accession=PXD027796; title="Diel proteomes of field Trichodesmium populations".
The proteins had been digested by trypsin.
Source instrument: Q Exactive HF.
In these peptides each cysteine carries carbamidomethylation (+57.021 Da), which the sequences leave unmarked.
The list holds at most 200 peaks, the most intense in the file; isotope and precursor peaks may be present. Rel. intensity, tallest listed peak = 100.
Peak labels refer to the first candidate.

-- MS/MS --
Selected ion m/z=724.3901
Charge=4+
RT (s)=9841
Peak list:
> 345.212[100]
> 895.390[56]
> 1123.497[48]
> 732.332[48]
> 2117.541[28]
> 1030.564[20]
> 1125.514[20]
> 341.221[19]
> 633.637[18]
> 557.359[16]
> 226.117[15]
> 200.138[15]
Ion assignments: 226.117 int PQ, 345.212 y3, 557.359 y5, 633.637 b16^3, 732.332 b6, 895.390 b7, 1123.497 b9
Best match: RPDFESYIDPQKVHADVVIQVLPTK, probability 0.90
Chemical formula: C132H208N34O39
Error: -0.9 ppm
Explained intensity: 75%
Bonds covered: 6 of 24
Precursor neutral mass: 2893.531 Da
Order not fixed by the main ion series: R1-S6, I8-D9, P10-D16, V17-Q20, V21-L22, P23-K25